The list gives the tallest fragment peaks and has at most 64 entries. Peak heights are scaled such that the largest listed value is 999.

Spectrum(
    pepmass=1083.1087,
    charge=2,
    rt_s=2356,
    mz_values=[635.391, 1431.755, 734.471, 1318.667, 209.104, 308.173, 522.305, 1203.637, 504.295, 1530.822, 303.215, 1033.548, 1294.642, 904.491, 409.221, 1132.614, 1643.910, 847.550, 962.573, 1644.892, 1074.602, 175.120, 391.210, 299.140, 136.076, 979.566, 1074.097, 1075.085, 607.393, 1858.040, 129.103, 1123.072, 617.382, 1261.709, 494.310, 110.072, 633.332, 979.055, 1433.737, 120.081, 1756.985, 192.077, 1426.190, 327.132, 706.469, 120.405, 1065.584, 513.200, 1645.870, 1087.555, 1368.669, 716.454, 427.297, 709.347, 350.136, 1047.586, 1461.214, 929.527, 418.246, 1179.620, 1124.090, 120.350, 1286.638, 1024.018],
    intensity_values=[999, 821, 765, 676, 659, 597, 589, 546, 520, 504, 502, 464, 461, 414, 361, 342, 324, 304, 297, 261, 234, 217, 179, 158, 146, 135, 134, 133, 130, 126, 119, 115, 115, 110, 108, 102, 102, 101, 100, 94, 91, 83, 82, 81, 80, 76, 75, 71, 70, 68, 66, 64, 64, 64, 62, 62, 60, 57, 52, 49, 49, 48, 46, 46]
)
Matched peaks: b6 (635.391), y13 (1431.755), y12 (1318.667), b2 (209.104), b3 (308.173), b5 (522.305), y11 (1203.637), b5-H2O (504.295), y14 (1530.822), y2 (303.215), y8 (904.491), b4 (409.221), y10 (1132.614), y15 (1643.910), b8 (847.550), b9 (962.573), precursor-NH3^2 (1074.602), y1 (175.120), b4-H2O (391.210), y18^2 M+1 (979.566), precursor-H2O^2 (1074.097), a6 (607.393), y17 (1858.040), b6-H2O (617.382), b12 (1261.709), a5 (494.310), imm H (110.072), y5 (633.332), y18^2 (979.055), y16 (1756.985), b7-H2O (716.454), int VTLL (427.297), y19^2 (1047.586), y17^2 (929.527), y3 (418.246)
Best hit: AHVTLLVLDAVEGITSQDKR
Probability: 99%
PTMs: none; Calculated monoisotopic mass: 2164.1852 Da; Precursor error: +8.2 ppm; Intensity explained: 73%; From protein: GTPase Der (der, Q725L9); Species: Nitratidesulfovibrio vulgaris; Stretches of unproven order: V11-E12, G13-T15, S16-Q17

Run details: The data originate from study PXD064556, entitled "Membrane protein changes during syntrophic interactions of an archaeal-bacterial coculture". Organisms in this study: Nitratidesulfovibrio vulgaris str. Hildenborough and Methanococcus maripaludis S2. The digesting enzyme was trypsin. Spectra were recorded on Orbitrap Exploris 480 using HCD fragmentation.